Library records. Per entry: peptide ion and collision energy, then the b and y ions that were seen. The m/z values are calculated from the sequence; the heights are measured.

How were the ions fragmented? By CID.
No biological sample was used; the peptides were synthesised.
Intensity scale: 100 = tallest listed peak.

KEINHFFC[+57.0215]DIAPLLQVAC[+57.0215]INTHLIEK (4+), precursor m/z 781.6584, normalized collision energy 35
258.145: 1% [b2]
276.155: 3% [y2]
285.496: 1% [y7+++]
359.504: 1% [b8+++]
371.229: 4% [b3]
376.534: 1% [y9+++]
385.203: 2% [b6++]
389.239: 4% [y3]
427.740: 2% [y7++]
458.737: 5% [b7++]
459.220: 3% [b11+++]
475.922: 2% [y12+++]
484.282: 2% [y8++]
485.272: 3% [b4]
491.571: 2% [b12+++]
502.324: 4% [y4]
529.266: 2% [b13+++]
538.753: 5% [b8++]
551.312: 4% [y14+++]
564.298: 3% [y9++]
566.961: 3% [b14+++]
583.662: 17% [y15+++]
596.266: 21% [b9++]
599.816: 5% [y10++]
607.341: 7% [y16+++]
609.647: 5% [b15+++]
622.331: 10% [b5]
639.382: 10% [y5]
642.670: 5% [b16+++]
645.036: 2% [y17+++]
649.350: 6% [y11++]
652.808: 19% [b10++]
666.349: 6% [b17+++]
683.378: 4% [y18+++]
688.327: 50% [b11++]
713.380: 6% [y12++]
719.692: 10% [b18+++]
736.853: 9% [b12++]
740.430: 9% [y6]
757.387: 10% [b19+++]
769.399: 17% [b6]
793.395: 13% [b13++]
795.401: 2% [b20+++]
826.464: 5% [y14++]
829.084: 5% [b21+++]
834.768: 3% [y21+++]
849.937: 8% [b14++]
854.473: 8% [y7]
874.990: 100% [y15++]
880.454: 4% [y22+++]
910.509: 48% [y16++]
912.465: 6% [b23+++]
913.967: 8% [b15++]
916.468: 8% [b7]
918.468: 4% [y23+++]
950.159: 6% [b24+++]
956.163: 12% [y24+++]
963.501: 8% [b16++]
967.051: 11% [y17++]
967.557: 18% [y8]
993.174: 6% [b25+++]
999.019: 9% [b17++]
1024.564: 18% [y18++]
1076.498: 2% [b8]
1079.035: 3% [b18++]
1104.579: 15% [y19++]
1127.588: 8% [y9]
1135.577: 2% [b19++]
1178.114: 9% [y20++]
1191.525: 3% [b9]
1192.598: 2% [b20++]
1198.625: 10% [y10]
1251.648: 1% [y21++]
1297.693: 4% [y11]
1304.609: 3% [b10]
1320.177: 1% [y22++]
1375.646: 5% [b11]
1377.199: 2% [y23++]
1425.752: 1% [y12]

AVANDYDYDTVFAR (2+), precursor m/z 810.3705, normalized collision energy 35
242.150: 1% [b3]
246.156: 5% [y2]
356.193: 4% [b4]
393.224: 61% [y3]
436.219: 5% [y7++]
471.220: 14% [b5]
492.293: 20% [y4]
493.733: 4% [y8++]
575.264: 3% [y9++]
593.341: 23% [y5]
632.778: 3% [y10++]
634.283: 11% [b6]
689.799: 22% [y11++]
708.367: 55% [y6]
725.318: 100% [y12++]
749.310: 18% [b7]
774.852: 16% [y13++]
871.431: 50% [y7]
912.373: 11% [b8]
986.458: 96% [y8]
1027.400: 13% [b9]
1128.448: 8% [b10]
1149.521: 70% [y9]
1227.516: 20% [b11]
1264.548: 33% [y10]
1374.585: 6% [b12]
1378.591: 20% [y11]
1445.622: 4% [b13]
1449.628: 17% [y12]

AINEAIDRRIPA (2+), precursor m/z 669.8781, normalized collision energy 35
299.171: 3% [b3]
300.192: 3% [y3]
364.214: 1% [y6++]
420.756: 3% [y7++]
428.214: 7% [b4]
442.235: 1% [b8++]
456.293: 35% [y4]
499.251: 12% [b5]
520.796: 31% [y9++]
576.828: 17% [b10++]
577.817: 9% [y10++]
612.335: 100% [b6]
625.354: 23% [b11++]
634.359: 45% [y11++]
727.362: 12% [b7]
840.505: 2% [y7]
883.463: 5% [b8]
911.542: 2% [y8]
1154.628: 1% [y10]

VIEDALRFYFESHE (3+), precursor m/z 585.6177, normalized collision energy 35
213.160: 3% [b2]
399.229: 2% [b7++]
472.764: 1% [b8++]
501.194: 1% [y4]
554.295: 1% [b9++]
557.751: 2% [y8++]
614.293: 2% [y9++]
627.830: 1% [b10++]
648.262: 5% [y5]
649.812: 3% [y10++]
707.325: 5% [y11++]
771.847: 100% [y12++]
804.396: 5% [b13++]
811.326: 1% [y6]
828.389: 6% [y13++]
958.394: 1% [y7]

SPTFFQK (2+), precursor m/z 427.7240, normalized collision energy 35
147.113: 7% [y1]
185.092: 53% [b2]
275.171: 4% [y2]
285.158: 4% [y4++]
286.140: 5% [b3]
335.682: 25% [y5++]
384.208: 100% [y6++]
422.240: 21% [y3]
433.208: 1% [b4]
569.308: 41% [y4]
580.277: 4% [b5]
670.356: 86% [y5]
708.335: 11% [b6]
767.409: 6% [y6]

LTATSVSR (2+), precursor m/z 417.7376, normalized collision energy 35
215.139: 35% [b2]
262.151: 5% [y2]
310.672: 2% [y6++]
361.219: 10% [y3]
387.224: 8% [b4]
448.251: 17% [y4]
474.256: 2% [b5]
549.299: 25% [y5]
573.324: 2% [b6]
620.336: 100% [y6]
721.384: 10% [y7]

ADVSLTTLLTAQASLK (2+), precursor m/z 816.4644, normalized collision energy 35
260.197: 3% [y2]
347.229: 13% [y3]
373.172: 3% [b4]
418.266: 13% [y4]
486.256: 15% [b5]
523.316: 1% [y10++]
546.325: 25% [y5]
573.840: 12% [y11++]
587.304: 13% [b6]
617.362: 67% [y6]
630.382: 2% [y12++]
673.898: 6% [y13++]
688.351: 7% [b7]
718.409: 77% [y7]
723.432: 20% [y14++]
780.946: 4% [y15++]
801.435: 50% [b8]
831.493: 100% [y8]
914.519: 28% [b9]
944.578: 30% [y9]
1015.567: 25% [b10]
1045.625: 40% [y10]
1086.604: 15% [b11]
1146.673: 69% [y11]
1214.663: 7% [b12]
1259.757: 8% [y12]
1285.700: 25% [b13]
1346.789: 3% [y13]
1372.732: 11% [b14]
1485.816: 17% [b15]

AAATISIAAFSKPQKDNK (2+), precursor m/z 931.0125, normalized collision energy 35
261.156: 2% [y2]
315.166: 2% [b4]
376.183: 12% [y3]
428.250: 2% [b5]
504.278: 7% [y4]
515.282: 4% [b6]
566.822: 3% [b12++]
581.814: 2% [y10++]
615.348: 2% [b13++]
617.333: 2% [y11++]
628.366: 4% [b7]
632.336: 2% [y5]
673.875: 4% [y12++]
679.377: 1% [b14++]
699.404: 8% [b8]
717.391: 10% [y13++]
729.389: 100% [y6]
743.425: 3% [b15++]
770.441: 9% [b9]
773.933: 2% [y14++]
800.938: 25% [b16++]
824.457: 15% [y15++]
857.484: 56% [y7]
859.975: 10% [y16++]
895.494: 8% [y17++]
917.509: 6% [b10]
944.516: 31% [y8]
1004.541: 4% [b11]
1091.584: 50% [y9]
1132.636: 8% [b12]
1162.621: 61% [y10]
1229.689: 5% [b13]
1233.659: 88% [y11]
1346.743: 17% [y12]
1357.747: 9% [b14]
1433.775: 46% [y13]
1485.842: 16% [b15]
1546.859: 4% [y14]
1600.869: 47% [b16]
1714.912: 2% [b17]

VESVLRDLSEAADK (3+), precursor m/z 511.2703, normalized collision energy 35
229.118: 16% [b2]
316.150: 1% [b3]
342.706: 3% [b6++]
400.219: 1% [b7++]
404.214: 2% [y4]
456.761: 3% [b8++]
500.277: 12% [b9++]
502.754: 4% [y9++]
528.303: 2% [b5]
533.257: 2% [y5]
559.296: 9% [y10++]
564.798: 2% [b10++]
608.830: 8% [y11++]
620.289: 12% [y6]
652.346: 100% [y12++]
684.404: 2% [b6]
693.349: 2% [b13++]
716.868: 25% [y13++]
848.400: 2% [y8]